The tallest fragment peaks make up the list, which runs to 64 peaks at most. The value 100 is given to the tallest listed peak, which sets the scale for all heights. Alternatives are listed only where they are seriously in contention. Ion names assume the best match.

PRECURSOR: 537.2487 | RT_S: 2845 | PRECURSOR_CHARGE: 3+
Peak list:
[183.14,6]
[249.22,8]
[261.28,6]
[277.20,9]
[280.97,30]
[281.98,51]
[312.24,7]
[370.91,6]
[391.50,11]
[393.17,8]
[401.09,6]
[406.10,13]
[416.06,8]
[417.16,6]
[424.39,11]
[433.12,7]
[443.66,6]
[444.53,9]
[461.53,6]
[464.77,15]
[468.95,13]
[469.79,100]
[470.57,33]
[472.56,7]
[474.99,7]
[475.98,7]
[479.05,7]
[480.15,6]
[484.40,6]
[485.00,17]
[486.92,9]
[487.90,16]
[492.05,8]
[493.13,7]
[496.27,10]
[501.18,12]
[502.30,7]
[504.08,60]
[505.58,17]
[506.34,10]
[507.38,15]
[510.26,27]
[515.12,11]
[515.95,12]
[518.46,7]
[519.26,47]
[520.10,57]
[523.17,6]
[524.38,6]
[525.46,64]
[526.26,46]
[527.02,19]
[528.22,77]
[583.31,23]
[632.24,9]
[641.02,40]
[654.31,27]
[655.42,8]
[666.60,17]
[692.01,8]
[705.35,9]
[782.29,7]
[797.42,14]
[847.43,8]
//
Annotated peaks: y3 +M(ox)AR = 393.17, y6 +EM(ox)L = 782.29, y7^2 +R = 469.79, y9^2 +NI = 583.31, y10^2 +D = 641.02, y11^2 +E = 705.35, b2-H2O = 183.14, b6-H2O = 654.31, b6-H2O+i = 655.42
Suggested sequence: EAEDNIREM(ox)LM(ox)AR (99%)
Formula: C63H108N20O25S2
Monoisotopic mass: 1608.7236 Da
Mass error: +0.4 ppm
Matched intensity: 20%
Cleavages seen: 6 of 12

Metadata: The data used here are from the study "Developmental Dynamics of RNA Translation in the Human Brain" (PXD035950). In terms of species, the sample is from Homo sapiens. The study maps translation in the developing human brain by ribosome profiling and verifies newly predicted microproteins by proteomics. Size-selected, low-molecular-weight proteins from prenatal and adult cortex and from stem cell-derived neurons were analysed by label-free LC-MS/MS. The sample: material: neurons. The digestion used trypsin. Fragmentation was carried out by CID, with LTQ Orbitrap Velos as the instrument. Fragment masses are of low resolution, good to about 0.5 m/z.